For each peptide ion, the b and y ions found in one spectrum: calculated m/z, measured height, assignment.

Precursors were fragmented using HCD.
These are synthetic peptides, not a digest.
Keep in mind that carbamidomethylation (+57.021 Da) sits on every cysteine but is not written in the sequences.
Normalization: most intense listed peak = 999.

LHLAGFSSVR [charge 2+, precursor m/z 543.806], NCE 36
(175.119 120) = y1 | (251.150 999) = b2
(274.187 20) = y2 | (361.219 30) = y3
(364.234 240) = b3 | (435.271 10) = b4
(448.251 40) = y4 | (487.264 150) = y9(2+)
(595.320 40) = y5 | (652.341 240) = y6
(723.378 769) = y7 | (836.462 969) = y8
(973.521 20) = y9

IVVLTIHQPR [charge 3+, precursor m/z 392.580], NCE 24
(175.119 10) = y1 | (213.160 410) = b2
(269.148 140) = y4(2+) | (272.172 120) = y2
(312.228 30) = b3 | (325.690 90) = y5(2+)
(376.214 390) = y6(2+) | (400.230 150) = y3
(432.756 490) = y7(2+) | (482.290 999) = y8(2+)
(531.825 340) = y9(2+) | (537.289 410) = y4
(650.373 140) = y5 | (751.421 380) = y6
(864.505 110) = y7

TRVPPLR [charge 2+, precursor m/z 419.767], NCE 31
(175.119 939) = y1 | (227.642 330) = b4(2+)
(241.658 150) = y4(2+) | (258.156 300) = b2
(276.169 130) = b5(2+) | (288.203 10) = y2
(291.192 10) = y5(2+) | (357.224 410) = b3
(369.243 120) = y6(2+) | (385.256 120) = y3
(454.277 70) = b4 | (482.309 999) = y4
(551.330 20) = b5 | (581.377 619) = y5
(664.414 440) = b6

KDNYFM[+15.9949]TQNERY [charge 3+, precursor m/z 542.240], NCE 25
(182.081 125) = y1 | (244.129 36) = b2
(291.138 18) = y4(2+) | (334.656 161) = b5(2+)
(338.182 71) = y2 | (355.167 54) = y5(2+)
(358.172 54) = b3 | (405.691 143) = y6(2+)
(408.173 375) = b6(2+) | (458.697 196) = b7(2+)
(467.225 232) = y3 | (479.208 89) = y7(2+)
(521.235 731) = b4 | (522.726 36) = b8(2+)
(552.743 89) = y8(2+) | (581.268 999) = y4
(634.274 18) = y9(2+) | (668.304 500) = b5
(709.326 285) = y5 | (722.320 54) = b11(2+)
(810.374 428) = y6 | (815.339 178) = b6
(916.387 54) = b7 | (957.409 36) = y7

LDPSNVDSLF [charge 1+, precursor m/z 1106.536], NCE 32
(166.086 71) = y1 | (229.118 107) = b2
(279.170 71) = y2 | (326.171 36) = b3
(413.203 71) = b4 | (527.246 464) = b5
(580.298 107) = y5 | (626.314 999) = b6
(741.341 71) = b7 | (828.373 357) = b8
(878.425 392) = y8 | (941.457 107) = b9

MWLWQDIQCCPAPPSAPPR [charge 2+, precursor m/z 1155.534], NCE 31
(175.119 90) = y1 | (272.172 90) = y2
(318.127 500) = b2 | (369.224 659) = y3
(431.211 290) = b3 | (440.262 110) = y4
(617.290 100) = b4 | (624.346 120) = y6
(721.399 999) = y7 | (745.349 60) = b5
(792.436 50) = y8 | (860.376 90) = b6
(889.489 569) = y9 | (973.460 70) = b7
(1049.520 290) = y10 | (1101.519 20) = b8
(1209.550 340) = y11 | (1337.609 340) = y12
(1450.693 140) = y13 | (1565.720 200) = y14
(1693.778 100) = y15 | (1879.858 40) = y16

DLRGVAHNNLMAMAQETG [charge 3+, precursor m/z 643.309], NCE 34
(177.087 280) = y2 | (229.118 20) = b2
(306.130 20) = y3 | (375.206 50) = b7(2+)
(385.219 20) = b3 | (432.228 110) = b8(2+)
(489.249 490) = b9(2+) | (541.309 40) = b5
(545.791 649) = b10(2+) | (611.311 420) = b11(2+)
(646.830 999) = b12(2+) | (712.350 190) = b13(2+)
(747.869 130) = b14(2+) | (749.405 60) = b7
(811.898 50) = b15(2+) | (863.448 30) = b8
(876.419 10) = b16(2+) | (977.491 20) = b9
(1090.575 20) = b10 | (1221.616 20) = b11
(1292.653 20) = b12

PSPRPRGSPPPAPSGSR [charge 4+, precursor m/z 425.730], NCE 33
(175.119 80) = y1 | (185.092 60) = b2
(252.132 440) = y5(2+) | (262.151 10) = y2
(279.156 210) = b8(3+) | (311.507 440) = b9(3+)
(319.172 140) = y3 | (343.858 60) = b10(3+)
(374.714 30) = b7(2+) | (406.204 649) = y4
(418.230 340) = b8(2+) | (438.246 10) = b4
(466.757 270) = b9(2+) | (503.257 999) = y5
(505.257 30) = y11(2+) | (515.283 160) = b10(2+)
(563.809 200) = b11(2+) | (574.294 90) = y6
(599.328 330) = b12(2+) | (671.347 40) = y7

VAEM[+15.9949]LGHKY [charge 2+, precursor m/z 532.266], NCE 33
(171.113 999) = b2 | (182.081 250) = y1
(300.155 300) = b3 | (310.176 619) = y2
(382.692 170) = y6(2+) | (441.729 80) = b8(2+)
(447.213 380) = y7(2+) | (482.731 929) = y8(2+)
(504.257 589) = y4 | (560.275 60) = b5
(617.341 460) = y5 | (754.355 90) = b7
(764.376 490) = y6 | (882.450 70) = b8
(893.419 749) = y7 | (964.456 719) = y8

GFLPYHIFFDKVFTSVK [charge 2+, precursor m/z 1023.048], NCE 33
(147.113 519) = y1 | (205.097 539) = b2
(246.181 220) = y2 | (318.181 420) = b3
(333.213 350) = y3 | (415.234 220) = b4
(581.329 549) = y5 | (715.356 619) = b6
(734.403 659) = y12(2+) | (808.493 230) = y7
(828.440 559) = b7 | (864.461 609) = y14(2+)
(923.520 440) = y8 | (1070.588 470) = y9
(1217.656 999) = y10 | (1330.741 579) = y11
(1365.699 270) = b11

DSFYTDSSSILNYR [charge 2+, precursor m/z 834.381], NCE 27
(175.119 50) = y1 | (203.066 50) = b2
(338.182 140) = y2 | (350.135 370) = b3
(452.225 260) = y3 | (513.198 130) = b4
(565.309 330) = y4 | (614.246 100) = b5
(659.817 60) = y11(2+) | (678.393 120) = y5
(729.273 30) = b6 | (733.352 40) = y12(2+)
(765.425 260) = y6 | (816.305 40) = b7
(852.457 340) = y7 | (903.337 10) = b8
(939.489 420) = y8 | (1054.516 649) = y9
(1155.564 999) = y10 | (1318.627 300) = y11

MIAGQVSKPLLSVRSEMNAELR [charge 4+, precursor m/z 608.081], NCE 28
(245.132 111) = b2 | (288.203 37) = y2
(316.169 12) = b3 | (538.959 25) = y14(3+)
(643.691 25) = y17(3+) | (646.325 25) = y11(2+)
(686.377 25) = y18(3+) | (702.867 25) = y12(2+)
(705.384 160) = y19(3+) | (729.063 999) = y20(3+)
(766.758 197) = y21(3+) | (807.935 160) = y14(2+)
(871.983 25) = y15(2+) | (915.499 99) = y16(2+)
(965.033 37) = y17(2+)

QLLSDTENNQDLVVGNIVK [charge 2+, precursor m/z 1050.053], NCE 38
(147.113 230) = y1 | (242.150 689) = b2
(246.181 440) = y2 | (355.234 460) = b3
(359.265 120) = y3 | (473.308 150) = y4
(530.330 999) = y5 | (629.398 889) = y6
(728.466 370) = y7 | (841.551 230) = y8
(956.578 190) = y9 | (1084.636 90) = y10
(1198.679 80) = y11 | (1258.555 30) = b11
(1312.722 100) = y12 | (1441.765 190) = y13
(1542.812 30) = y14

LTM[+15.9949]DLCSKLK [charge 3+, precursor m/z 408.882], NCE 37
(147.113 949) = y1 | (215.139 250) = b2
(238.166 30) = y4(2+) | (260.197 819) = y2
(318.181 100) = y5(2+) | (374.723 150) = y6(2+)
(388.292 380) = y3 | (432.236 100) = y7(2+)
(475.324 819) = y4 | (477.201 280) = b4
(505.754 60) = y8(2+) | (635.354 999) = y5
(748.439 380) = y6 | (863.466 509) = y7
(1010.501 20) = y8